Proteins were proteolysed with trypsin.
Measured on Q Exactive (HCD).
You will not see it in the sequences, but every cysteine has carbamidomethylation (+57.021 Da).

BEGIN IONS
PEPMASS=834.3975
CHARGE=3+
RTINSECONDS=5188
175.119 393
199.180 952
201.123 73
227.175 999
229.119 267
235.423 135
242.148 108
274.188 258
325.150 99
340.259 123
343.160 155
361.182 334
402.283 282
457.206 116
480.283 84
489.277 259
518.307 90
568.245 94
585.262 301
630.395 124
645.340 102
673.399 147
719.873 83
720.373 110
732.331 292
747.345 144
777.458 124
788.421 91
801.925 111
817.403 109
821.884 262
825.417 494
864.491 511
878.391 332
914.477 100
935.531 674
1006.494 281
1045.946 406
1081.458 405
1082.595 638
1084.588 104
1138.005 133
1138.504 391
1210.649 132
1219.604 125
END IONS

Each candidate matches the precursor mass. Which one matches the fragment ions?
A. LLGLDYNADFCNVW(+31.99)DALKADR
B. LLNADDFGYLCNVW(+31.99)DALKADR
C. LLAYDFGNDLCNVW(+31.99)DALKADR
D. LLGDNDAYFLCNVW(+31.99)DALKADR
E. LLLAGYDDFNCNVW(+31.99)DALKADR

(E)
The b and y ions that match come to 9 for A, 9 for B, 9 for C, 9 for D and 14 for E.

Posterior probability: 90%
Peaks accounted for: 175.119 is y1 | 361.182 is y3 | 489.277 is y4 | 673.399 is y6 | 788.421 is y7 | 1006.494 is y8 | 1219.604 is y10 | 747.345 is y12++ | 878.391 is y14++ | 1045.946 is y17++ | 1081.458 is y18++ | 1138.005 is y19++ | 227.175 is b2 | 340.259 is b3 | 199.180 is a2 | 242.148 is int. LAG